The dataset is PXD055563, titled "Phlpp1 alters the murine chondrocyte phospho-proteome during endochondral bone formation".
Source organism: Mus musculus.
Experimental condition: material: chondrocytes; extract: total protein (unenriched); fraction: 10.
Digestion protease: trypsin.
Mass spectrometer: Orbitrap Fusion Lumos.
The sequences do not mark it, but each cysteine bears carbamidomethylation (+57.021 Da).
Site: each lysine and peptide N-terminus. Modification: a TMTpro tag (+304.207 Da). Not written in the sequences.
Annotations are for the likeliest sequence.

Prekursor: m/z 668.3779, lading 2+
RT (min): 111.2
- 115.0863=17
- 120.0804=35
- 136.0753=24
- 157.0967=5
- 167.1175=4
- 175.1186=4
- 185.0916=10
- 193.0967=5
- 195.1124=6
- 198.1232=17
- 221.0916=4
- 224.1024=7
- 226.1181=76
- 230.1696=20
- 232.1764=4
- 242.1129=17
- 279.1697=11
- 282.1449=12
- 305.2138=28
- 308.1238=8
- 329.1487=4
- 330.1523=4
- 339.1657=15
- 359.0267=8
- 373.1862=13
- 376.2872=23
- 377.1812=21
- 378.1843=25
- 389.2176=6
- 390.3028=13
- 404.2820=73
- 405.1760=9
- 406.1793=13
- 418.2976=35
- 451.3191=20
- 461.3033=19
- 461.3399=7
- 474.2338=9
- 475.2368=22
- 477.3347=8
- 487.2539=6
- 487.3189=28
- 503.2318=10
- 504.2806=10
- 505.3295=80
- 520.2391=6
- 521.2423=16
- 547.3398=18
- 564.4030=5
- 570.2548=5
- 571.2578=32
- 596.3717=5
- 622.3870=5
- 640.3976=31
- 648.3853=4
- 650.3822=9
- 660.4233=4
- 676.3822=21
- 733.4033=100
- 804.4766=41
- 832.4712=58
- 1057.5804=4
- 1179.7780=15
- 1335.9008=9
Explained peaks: y_2 +FL (279.1697), y_4 +PQ (504.2806), b_1 +I (418.2976), b_2 +E (547.3398), b_3 +E (676.3822), b_4 +G (733.4033), b_5 +V (832.4712), b_7 +PQ (1057.5804), y_3-H2O (389.2176), y_4-NH3 (487.2539), a_1 (390.3028), a_3 (648.3853), a_5 (804.4766), int(PQF) (373.1862), imm. F (120.0804), whole tag (305.2138)
Suggested sequence: IEEGVPQFL [0.99]
Mods: only the fixed ones
Formula: C56[13C]7H99N11[15N]2O18
Theoretical neutral mass: 1334.7407 Da
Mass error: +0.4 ppm
Explained intensity: 34%
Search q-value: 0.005
Species: Mus musculus
Order not shown by the fragments: P6-Q7, F8-L9